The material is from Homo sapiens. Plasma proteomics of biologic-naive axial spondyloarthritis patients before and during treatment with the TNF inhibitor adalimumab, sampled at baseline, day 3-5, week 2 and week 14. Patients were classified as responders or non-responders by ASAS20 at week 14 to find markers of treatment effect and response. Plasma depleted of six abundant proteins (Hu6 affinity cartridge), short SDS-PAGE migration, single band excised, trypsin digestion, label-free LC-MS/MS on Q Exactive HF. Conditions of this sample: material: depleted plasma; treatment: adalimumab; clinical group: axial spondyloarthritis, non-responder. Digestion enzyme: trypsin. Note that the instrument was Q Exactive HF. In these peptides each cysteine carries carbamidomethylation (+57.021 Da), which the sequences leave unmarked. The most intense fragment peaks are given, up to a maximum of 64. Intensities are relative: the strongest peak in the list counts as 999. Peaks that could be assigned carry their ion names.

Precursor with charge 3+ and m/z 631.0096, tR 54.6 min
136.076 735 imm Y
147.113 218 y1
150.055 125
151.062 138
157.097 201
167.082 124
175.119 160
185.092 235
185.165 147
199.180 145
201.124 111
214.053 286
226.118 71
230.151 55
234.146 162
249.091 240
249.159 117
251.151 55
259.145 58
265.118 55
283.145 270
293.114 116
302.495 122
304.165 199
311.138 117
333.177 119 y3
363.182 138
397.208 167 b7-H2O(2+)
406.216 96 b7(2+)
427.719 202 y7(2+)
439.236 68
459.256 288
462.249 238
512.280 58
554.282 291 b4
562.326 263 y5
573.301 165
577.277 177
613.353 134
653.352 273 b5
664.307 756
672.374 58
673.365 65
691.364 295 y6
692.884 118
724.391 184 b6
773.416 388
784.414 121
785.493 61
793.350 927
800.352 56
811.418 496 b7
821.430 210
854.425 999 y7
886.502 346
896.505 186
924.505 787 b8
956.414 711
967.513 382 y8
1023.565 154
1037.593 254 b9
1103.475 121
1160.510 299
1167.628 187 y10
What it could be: {"RPWNVASLIYETKGEK": "near certain"}
Modified residues: none | Precursor mass error: +3.7 ppm | Bond coverage: 10 of 15 | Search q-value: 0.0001 | Protein match: Complement component C9 (C9, P02748) | Organism: Homo sapiens
Likely co-fragmented peptide: VGFYESDVMGR [z=2] - b2 157.097, y1 175.119, b3 304.165, y3 363.182, y4 462.249, y5 577.277, y6 664.307, y7 793.350, y8 956.414, y10 1160.510